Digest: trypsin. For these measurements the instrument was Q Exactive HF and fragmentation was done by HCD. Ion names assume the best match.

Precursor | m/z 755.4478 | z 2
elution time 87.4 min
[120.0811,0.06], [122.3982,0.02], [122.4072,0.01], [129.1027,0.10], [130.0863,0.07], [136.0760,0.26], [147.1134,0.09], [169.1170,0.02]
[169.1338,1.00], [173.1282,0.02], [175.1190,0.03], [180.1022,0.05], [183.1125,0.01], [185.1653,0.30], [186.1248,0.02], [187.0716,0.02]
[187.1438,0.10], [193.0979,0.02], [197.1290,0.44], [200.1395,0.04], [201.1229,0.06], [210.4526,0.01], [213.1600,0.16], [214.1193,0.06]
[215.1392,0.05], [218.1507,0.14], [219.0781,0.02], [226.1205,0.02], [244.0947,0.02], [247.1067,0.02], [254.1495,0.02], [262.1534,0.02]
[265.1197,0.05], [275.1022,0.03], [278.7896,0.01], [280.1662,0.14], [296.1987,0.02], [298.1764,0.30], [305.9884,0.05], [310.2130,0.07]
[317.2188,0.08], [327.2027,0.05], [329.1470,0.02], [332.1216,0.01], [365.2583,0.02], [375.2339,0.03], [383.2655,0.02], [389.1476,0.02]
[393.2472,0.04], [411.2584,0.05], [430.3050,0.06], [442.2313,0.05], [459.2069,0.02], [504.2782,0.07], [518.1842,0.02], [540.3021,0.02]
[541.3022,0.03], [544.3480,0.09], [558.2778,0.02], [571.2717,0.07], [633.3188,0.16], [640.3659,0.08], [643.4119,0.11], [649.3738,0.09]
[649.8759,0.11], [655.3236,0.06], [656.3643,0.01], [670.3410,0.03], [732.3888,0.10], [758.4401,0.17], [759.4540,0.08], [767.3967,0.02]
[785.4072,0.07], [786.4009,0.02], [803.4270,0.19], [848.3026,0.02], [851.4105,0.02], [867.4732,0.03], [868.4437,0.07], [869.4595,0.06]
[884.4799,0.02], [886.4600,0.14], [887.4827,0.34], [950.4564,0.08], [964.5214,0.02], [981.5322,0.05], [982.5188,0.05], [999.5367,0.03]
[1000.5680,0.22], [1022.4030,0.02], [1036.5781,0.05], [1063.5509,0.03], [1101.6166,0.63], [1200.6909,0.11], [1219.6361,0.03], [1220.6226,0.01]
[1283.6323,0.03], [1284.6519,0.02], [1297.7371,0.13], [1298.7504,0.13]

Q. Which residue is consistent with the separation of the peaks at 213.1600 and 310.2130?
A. The spacing of 97.0530 matches proline (P), whose residue mass is 97.0528.

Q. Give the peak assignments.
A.
  1101.6166 y10
  887.4827 y8
  185.1653 a2
  298.1764 internal PVT
  1000.5680 y9
  758.4401 y7
  213.1600 b2
  218.1507 y2
  280.1662 internal PVT-H2O
  1298.7504 y12 isotope
  1297.7371 y12
  1200.6909 y11
  649.8759 y12^2+ isotope
  643.4119 y6
  129.1027 y1-H2O
  147.1134 y1
  544.3480 y5
  649.3738 y12^2+
  317.2188 y3
  640.3659 y12-H2O^2+
  310.2130 b3
  130.0863 y1-NH3
  201.1229 y2-NH3
  430.3050 y4
  411.2584 internal LPVT
  327.2027 internal VNL
  442.2313 internal DVNL
  200.1395 y2-H2O
  867.4732 b8
  540.3021 internal PVTLE
  459.2069 internal TLED
  329.1470 internal DVN

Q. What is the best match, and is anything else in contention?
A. VLPVTLEDVNLVAK - 99%

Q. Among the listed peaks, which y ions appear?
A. y1, y2, y3, y4, y5, y6, y7, y8, y9, y10, y11 and y12.

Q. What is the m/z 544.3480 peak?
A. m/z 544.3480: y5, the last 5 residues (NLVAK), charge 1+.

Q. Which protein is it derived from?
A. Putative gluconeogenesis factor (CD630_33990, Q180P6), residues 165 to 178.